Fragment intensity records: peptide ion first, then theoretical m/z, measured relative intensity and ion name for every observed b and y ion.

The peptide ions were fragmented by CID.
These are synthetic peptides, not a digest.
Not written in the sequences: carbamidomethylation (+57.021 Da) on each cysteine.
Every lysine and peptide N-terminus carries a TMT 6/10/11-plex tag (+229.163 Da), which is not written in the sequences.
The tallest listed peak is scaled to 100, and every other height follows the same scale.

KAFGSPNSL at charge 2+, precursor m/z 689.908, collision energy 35
    333.177=1 [y3]
    430.230=22 [y4]
    431.781=12 [b4++]
    475.297=36 [b5++]
    517.262=4 [y5]
    523.824=4 [b6++]
    574.283=2 [y6]
    580.845=100 [b7++]
    587.428=22 [b1]
    624.361=94 [b8++]
    658.465=17 [b2]
    721.352=4 [y7]
    792.389=6 [y8]
    805.534=19 [b3]
    862.555=16 [b4]
    949.587=65 [b5]
    1160.683=3 [b7]

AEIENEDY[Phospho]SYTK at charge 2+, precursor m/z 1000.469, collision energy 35
    301.207=6 [b1]
    376.276=20 [y1]
    430.250=47 [b2]
    477.323=20 [y2]
    543.334=31 [b3]
    640.387=10 [y3]
    672.377=55 [b4]
    727.419=17 [y4]
    786.419=22 [b5]
    850.369=1 [y11++]
    915.462=39 [b6]
    970.448=100 [y5]
    1030.489=92 [b7]
    1085.475=24 [y6]
    1214.518=1 [y7]
    1273.519=10 [b8]
    1328.561=43 [y8]
    1360.551=8 [b9]
    1457.604=3 [y9]
    1523.614=10 [b10]
    1570.688=25 [y10]
    1624.662=5 [b11]
    1699.730=5 [y11]

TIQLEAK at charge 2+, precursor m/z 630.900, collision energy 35
    331.218=42 [b1]
    345.223=3 [y4++]
    376.276=65 [y1]
    409.253=3 [y5++]
    444.302=59 [b2]
    447.313=100 [y2]
    572.361=80 [b3]
    576.355=63 [y3]
    685.445=41 [b4]
    689.440=62 [y4]
    814.487=80 [b5]
    817.498=64 [y5]
    885.524=25 [b6]
    930.582=52 [y6]

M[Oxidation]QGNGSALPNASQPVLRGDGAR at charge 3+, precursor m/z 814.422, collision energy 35
    303.178=36 [y3]
    719.381=9 [y14++]
    940.532=18 [y9]
    1004.503=9 [b8]
    1070.044=100 [b19++]

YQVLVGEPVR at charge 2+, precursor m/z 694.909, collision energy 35
    274.187=1 [y2]
    371.240=55 [y3]
    393.234=22 [b1]
    500.283=2 [y4]
    521.292=34 [b2]
    557.304=28 [y5]
    620.361=37 [b3]
    656.373=21 [y6]
    733.445=53 [b4]
    769.457=33 [y7]
    832.513=53 [b5]
    868.525=29 [y8]
    889.534=22 [b6]
    996.584=42 [y9]
    1018.577=100 [b7]
    1115.630=3 [b8]
    1214.698=13 [b9]

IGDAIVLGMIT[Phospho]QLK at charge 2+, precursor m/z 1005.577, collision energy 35
    343.254=5 [b1]
    376.276=24 [y1]
    400.276=4 [b2]
    489.360=14 [y2]
    515.303=83 [b3]
    586.340=20 [b4]
    617.418=39 [y3]
    699.424=40 [b5]
    712.911=2 [y10++]
    798.492=56 [b6]
    834.454=1 [y13++]
    911.576=100 [b7]
    968.598=21 [b8]
    1042.557=5 [y6]
    1099.578=48 [y7]
    1212.662=35 [y8]
    1311.731=12 [y9]
    1424.815=9 [y10]
    1495.852=28 [y11]
    1521.795=1 [b12]
    1634.879=9 [b13]
    1667.901=4 [y13]

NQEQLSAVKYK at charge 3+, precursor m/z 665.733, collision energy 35
    344.213=15 [b1]
    376.276=22 [y1]
    448.802=14 [y3++]
    472.272=16 [b2]
    498.336=26 [y4++]
    533.855=24 [y5++]
    539.339=45 [y2]
    577.371=32 [y6++]
    601.314=29 [b3]
    633.913=17 [y7++]
    697.942=34 [y8++]
    729.373=100 [b4]
    762.464=22 [y9++]
    810.461=29 [b10++]
    826.493=27 [y10++]
    842.457=20 [b5]
    896.597=27 [y3]
    929.489=12 [b6]
    995.665=13 [y4]
    1000.526=12 [b7]
    1066.703=7 [y5]
    1099.594=13 [b8]
    1153.734=11 [y6]
    1266.819=3 [y7]
    1394.877=1 [y8]

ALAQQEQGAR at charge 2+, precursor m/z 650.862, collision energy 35
    246.156=4 [y2]
    301.207=57 [b1]
    303.178=6 [y3]
    414.291=77 [b2]
    431.236=73 [y4]
    485.328=57 [b3]
    500.762=2 [y9++]
    560.279=14 [y5]
    613.387=52 [b4]
    688.337=21 [y6]
    741.446=46 [b5]
    816.396=37 [y7]
    870.488=100 [b6]
    887.433=88 [y8]
    998.547=30 [b7]
    1000.517=78 [y9]
    1055.568=17 [b8]
    1126.605=41 [b9]

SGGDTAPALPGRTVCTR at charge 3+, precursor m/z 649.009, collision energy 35
    276.167=1 [y2]
    317.202=3 [b1]
    374.224=2 [b2]
    431.245=3 [b3]
    436.197=2 [y3]
    473.748=16 [y8++]
    530.290=4 [y9++]
    535.266=4 [y4]
    546.272=80 [b4]
    614.335=19 [y11++]
    636.313=13 [y5]
    655.357=4 [b12++]
    700.377=100 [y13++]
    705.881=2 [b13++]
    718.357=44 [b6]
    755.415=4 [b14++]
    757.891=2 [y14++]
    786.402=3 [y15++]
    792.414=1 [y6]
    814.912=10 [y16++]
    815.410=13 [b7]
    835.430=4 [b15++]
    849.436=5 [y7]
    886.447=61 [b8]
    946.489=4 [y8]
    999.531=14 [b9]
    1227.663=1 [y11]

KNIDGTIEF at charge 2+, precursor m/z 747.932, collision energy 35
    408.213=4 [y3]
    465.295=100 [b4++]
    493.805=5 [b5++]
    544.329=44 [b6++]
    587.428=20 [b1]
    600.871=53 [b7++]
    665.393=100 [b8++]
    701.471=2 [b2]
    814.555=3 [b3]
    929.582=8 [b4]
    986.604=1 [b5]
    1087.651=5 [b6]
    1200.735=4 [b7]

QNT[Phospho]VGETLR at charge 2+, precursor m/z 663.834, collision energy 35
    288.203=6 [y2]
    358.229=13 [b1]
    389.251=25 [y3]
    428.202=1 [y7++]
    472.272=11 [b2]
    485.224=3 [y8++]
    518.293=11 [y4]
    575.315=61 [y5]
    653.286=12 [b3]
    674.383=100 [y6]
    752.354=4 [b4]
    809.376=7 [b5]
    855.397=4 [y7]
    938.418=18 [b6]
    969.440=5 [y8]
    1039.466=1 [b7]
    1152.550=5 [b8]

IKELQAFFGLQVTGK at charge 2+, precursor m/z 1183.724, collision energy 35
    376.276=85 [y1]
    433.297=31 [y2]
    534.345=23 [y3]
    633.413=15 [y4]
    644.905=8 [b7++]
    700.512=23 [b2]
    712.909=15 [y11++]
    718.439=8 [b8++]
    746.950=8 [b9++]
    761.472=23 [y5]
    803.492=15 [b10++]
    829.555=23 [b3]
    833.972=23 [y13++]
    867.521=23 [b11++]
    874.556=46 [y6]
    917.056=31 [b12++]
    931.577=85 [y7]
    942.639=38 [b4]
    967.579=15 [b13++]
    996.090=23 [b14++]
    1012.601=31 [y14++]
    1070.697=62 [b5]
    1078.646=54 [y8]
    1141.734=100 [b6]
    1225.714=38 [y9]
    1288.803=38 [b7]
    1296.751=31 [y10]
    1424.810=15 [y11]
    1435.871=54 [b8]
    1492.893=15 [b9]
    1537.894=31 [y12]
    1605.977=54 [b10]
    1666.937=15 [y13]
    1734.035=38 [b11]
    1833.104=31 [b12]
    1991.173=8 [b14]

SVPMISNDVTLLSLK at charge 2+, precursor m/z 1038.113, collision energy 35
    317.202=18 [b1]
    376.276=20 [y1]
    416.271=52 [b2]
    489.360=13 [y2]
    513.323=3 [b3]
    576.392=39 [y3]
    616.377=6 [y9++]
    644.364=27 [b4]
    689.476=27 [y4]
    757.448=29 [b5]
    802.560=17 [y5]
    830.481=6 [y13++]
    844.480=9 [b6]
    880.016=4 [y14++]
    903.608=30 [y6]
    958.523=9 [b7]
    1002.676=44 [y7]
    1073.550=37 [b8]
    1117.703=10 [y8]
    1172.618=14 [b9]
    1231.746=14 [y9]
    1273.666=11 [b10]
    1318.778=47 [y10]
    1386.750=12 [b11]
    1431.862=15 [y11]
    1499.834=18 [b12]
    1562.902=4 [y12]
    1586.866=6 [b13]
    1659.955=100 [y13]
    1699.950=3 [b14]
    1759.024=5 [y14]